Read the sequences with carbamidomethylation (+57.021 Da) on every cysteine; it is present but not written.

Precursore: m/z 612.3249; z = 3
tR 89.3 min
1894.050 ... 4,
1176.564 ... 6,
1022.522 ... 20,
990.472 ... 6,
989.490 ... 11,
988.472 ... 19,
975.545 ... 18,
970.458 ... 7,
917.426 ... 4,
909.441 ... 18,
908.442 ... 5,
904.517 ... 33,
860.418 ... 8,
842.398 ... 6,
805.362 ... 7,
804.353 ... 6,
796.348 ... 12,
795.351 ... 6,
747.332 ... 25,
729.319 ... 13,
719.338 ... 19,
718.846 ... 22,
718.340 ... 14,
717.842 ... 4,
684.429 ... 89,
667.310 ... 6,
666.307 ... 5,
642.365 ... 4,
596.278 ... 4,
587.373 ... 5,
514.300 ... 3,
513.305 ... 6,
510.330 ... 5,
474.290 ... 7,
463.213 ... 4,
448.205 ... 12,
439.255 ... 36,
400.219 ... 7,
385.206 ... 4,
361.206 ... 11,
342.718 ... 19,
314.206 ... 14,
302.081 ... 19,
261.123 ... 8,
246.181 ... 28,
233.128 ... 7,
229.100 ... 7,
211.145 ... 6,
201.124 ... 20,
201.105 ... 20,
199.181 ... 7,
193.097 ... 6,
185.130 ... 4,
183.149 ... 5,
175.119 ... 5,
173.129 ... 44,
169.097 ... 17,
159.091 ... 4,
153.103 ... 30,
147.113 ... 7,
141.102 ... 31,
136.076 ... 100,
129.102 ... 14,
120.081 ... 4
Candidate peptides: {"ESMKN[+0.9840]GVLAGYPLIDVK": "fairly high"}
Formula: C82H135N19O26S | Matched intensity: 54% | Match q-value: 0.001 | Protein: Elongation factor G (fusA, A0A3Q8C8L0) | Position in protein: 549-565
Annotation: 129.102: y1-H2O+, 136.076: immonium Y, 147.113: y1+, 183.149: int(PL-CO), 185.130: int(LA), 211.145: int(PL), 233.128: int(YP-CO), 246.181: y2+, 261.123: int(YP), 342.718: y6++, 361.206: y3+, 385.206: int(N[+0.9840]GVL), 400.219: int(KN[+0.9840]GV), 439.255: int(PLID), 474.290: y4+, 587.373: y5+, 684.429: y6+, 719.338: a7+, 729.319: b7-H2O+, 747.332: b7+, 842.398: b8-H2O+, 860.418: b8+, 904.517: y8+, 970.458: b10-H2O+, 975.545: y9+, 988.472: b10+

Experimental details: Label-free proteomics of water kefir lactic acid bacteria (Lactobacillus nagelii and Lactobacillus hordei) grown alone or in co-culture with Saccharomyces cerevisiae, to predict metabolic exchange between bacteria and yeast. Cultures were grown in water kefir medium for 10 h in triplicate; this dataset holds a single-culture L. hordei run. Experimental condition: organism: Liquorilactobacillus hordei; strain: TMW 1.1822; material: whole culture cells; treatment: none (single culture); time: 10 hour; medium: water kefir medium. Proteins were digested with trypsin. MS instrument: Q Exactive HF | fragmentation: HCD.